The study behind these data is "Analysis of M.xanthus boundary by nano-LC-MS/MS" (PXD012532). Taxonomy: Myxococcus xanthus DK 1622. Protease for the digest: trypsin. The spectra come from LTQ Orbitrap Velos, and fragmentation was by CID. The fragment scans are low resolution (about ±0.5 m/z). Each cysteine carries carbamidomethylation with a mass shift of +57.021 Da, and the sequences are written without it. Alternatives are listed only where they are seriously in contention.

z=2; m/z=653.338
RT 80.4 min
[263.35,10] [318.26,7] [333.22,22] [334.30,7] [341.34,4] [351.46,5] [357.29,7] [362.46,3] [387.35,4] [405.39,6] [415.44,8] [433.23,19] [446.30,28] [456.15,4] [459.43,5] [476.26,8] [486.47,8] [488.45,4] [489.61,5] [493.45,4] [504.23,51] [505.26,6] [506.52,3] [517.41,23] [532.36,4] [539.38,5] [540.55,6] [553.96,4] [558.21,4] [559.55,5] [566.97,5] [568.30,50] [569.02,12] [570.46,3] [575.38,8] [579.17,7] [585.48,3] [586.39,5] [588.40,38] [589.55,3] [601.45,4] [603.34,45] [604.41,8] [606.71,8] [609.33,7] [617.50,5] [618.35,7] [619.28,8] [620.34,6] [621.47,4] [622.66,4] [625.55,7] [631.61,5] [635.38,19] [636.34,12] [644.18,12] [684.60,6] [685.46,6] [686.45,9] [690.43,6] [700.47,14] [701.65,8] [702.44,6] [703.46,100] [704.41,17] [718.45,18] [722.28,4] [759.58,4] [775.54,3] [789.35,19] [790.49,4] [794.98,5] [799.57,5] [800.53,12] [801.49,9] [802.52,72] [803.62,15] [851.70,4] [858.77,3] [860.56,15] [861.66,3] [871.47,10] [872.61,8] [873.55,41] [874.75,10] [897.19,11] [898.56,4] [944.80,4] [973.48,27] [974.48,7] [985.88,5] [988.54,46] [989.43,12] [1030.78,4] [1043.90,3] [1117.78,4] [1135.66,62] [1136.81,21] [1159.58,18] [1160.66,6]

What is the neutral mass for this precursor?
By the relation M = (m/z − 1.00728) × 2, M is 1304.661 Da.

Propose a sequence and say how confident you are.
AVFDAVDAALGEK (prob. 99%)

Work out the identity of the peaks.
b3 (318.26), y3 (333.22), b4 (433.23), y4 (446.30), a5 (476.26), b5 (504.23), b5 M+1 (505.26), y5 (517.41), y11^2+ (568.30), y6-18 (570.46), a6 (575.38), y6 (588.40), y6 M+1 (589.55), b6 (603.34), b6 M+1 (604.41), p-18^2+ (644.18), y7-17 (686.45), a7 (690.43), b7-18 (700.47), b7-18 M+1 (701.65), y7 (703.46), y7 M+1 (704.41), b7 (718.45), b8 (789.35), b8 M+1 (790.49), y8 (802.52), y8 M+1 (803.62), b9 (860.56), b9 M+1 (861.66), y9 (873.55), y9 M+1 (874.75), b10 (973.48), b10 M+1 (974.48), y10 (988.54), y10 M+1 (989.43), y11 (1135.66), y11 M+1 (1136.81), b12 (1159.58), b12 M+1 (1160.66)

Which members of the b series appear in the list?
b3, b4, b5, b6, b7, b8, b9, b10 and b12.

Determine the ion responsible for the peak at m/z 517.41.
The peak at m/z 517.41 comes from y5, that is, the last 5 residues (ALGEK), charge 1+.